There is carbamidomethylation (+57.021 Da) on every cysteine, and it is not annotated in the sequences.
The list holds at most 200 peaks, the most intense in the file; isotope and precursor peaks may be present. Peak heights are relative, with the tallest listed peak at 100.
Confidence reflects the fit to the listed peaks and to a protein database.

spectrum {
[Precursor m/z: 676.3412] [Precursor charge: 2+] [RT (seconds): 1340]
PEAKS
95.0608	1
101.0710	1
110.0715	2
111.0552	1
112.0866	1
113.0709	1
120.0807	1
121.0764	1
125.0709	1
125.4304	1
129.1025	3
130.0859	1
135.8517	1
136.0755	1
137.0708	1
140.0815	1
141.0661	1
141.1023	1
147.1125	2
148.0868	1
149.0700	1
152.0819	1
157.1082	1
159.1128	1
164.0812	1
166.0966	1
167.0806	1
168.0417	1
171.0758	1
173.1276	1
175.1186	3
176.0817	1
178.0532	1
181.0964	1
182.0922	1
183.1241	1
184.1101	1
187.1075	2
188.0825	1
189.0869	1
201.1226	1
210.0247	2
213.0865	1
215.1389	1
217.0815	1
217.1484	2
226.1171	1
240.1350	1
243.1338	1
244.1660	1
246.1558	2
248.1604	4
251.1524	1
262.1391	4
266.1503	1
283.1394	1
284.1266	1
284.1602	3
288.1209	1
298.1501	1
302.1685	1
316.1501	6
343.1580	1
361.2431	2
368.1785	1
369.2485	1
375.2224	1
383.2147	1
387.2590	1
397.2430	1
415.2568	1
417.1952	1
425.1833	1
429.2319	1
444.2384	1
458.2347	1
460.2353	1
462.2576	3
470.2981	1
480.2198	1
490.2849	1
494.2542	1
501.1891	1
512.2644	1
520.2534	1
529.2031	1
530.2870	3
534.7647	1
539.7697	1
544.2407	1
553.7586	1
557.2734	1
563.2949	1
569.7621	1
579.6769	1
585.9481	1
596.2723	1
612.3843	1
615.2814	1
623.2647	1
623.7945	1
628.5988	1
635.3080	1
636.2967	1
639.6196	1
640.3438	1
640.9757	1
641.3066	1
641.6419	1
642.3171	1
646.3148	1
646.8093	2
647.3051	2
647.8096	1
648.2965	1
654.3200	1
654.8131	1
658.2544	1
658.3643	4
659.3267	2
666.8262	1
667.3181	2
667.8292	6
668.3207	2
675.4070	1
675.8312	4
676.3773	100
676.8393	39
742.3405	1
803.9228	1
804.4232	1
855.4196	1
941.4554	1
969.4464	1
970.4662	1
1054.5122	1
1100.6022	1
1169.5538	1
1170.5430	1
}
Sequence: [Delta:H(2)C(2)]-RDQALTEEHAR (confidence 0.85)
Mods: an acetaldehyde adduct on the N-terminus | Precursor error: +2.8 ppm | Matched intensity: 9% | Bonds covered: 9 of 10 | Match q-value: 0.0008 | Protein's organism: Mus musculus
Fragment assignments: 101.0710 (Imm-Q) | 110.0715 (Imm-H) | 112.0866 (Imm-R-NH3) | 157.1082 (y_1-H2O) | 175.1186 (y_1) | 183.1241 (b_1) | 246.1558 (y_2) | 298.1501 (b_2) | 383.2147 (y_3) | 480.2198 (b_4-NH3) | 494.2542 (y_4-H2O) | 512.2644 (y_4) | 553.7586 (b_9 2+) | 641.3066 (y_5) | 667.8292 (precursor-NH3 2+) | 742.3405 (y_6) | 855.4196 (y_7) | 969.4464 (b_8) | 1054.5122 (y_9) | 1169.5538 (y_10)

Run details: Sample source (organism): Mus musculus. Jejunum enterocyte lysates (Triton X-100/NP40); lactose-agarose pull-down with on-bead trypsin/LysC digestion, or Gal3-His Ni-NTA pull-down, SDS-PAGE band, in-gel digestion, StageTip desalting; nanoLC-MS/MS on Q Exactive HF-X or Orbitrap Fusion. Conditions of this sample: strain: C57BL/6; material: jejunum enterocytes. Cleaved with trypsin. Ions fragmented via HCD.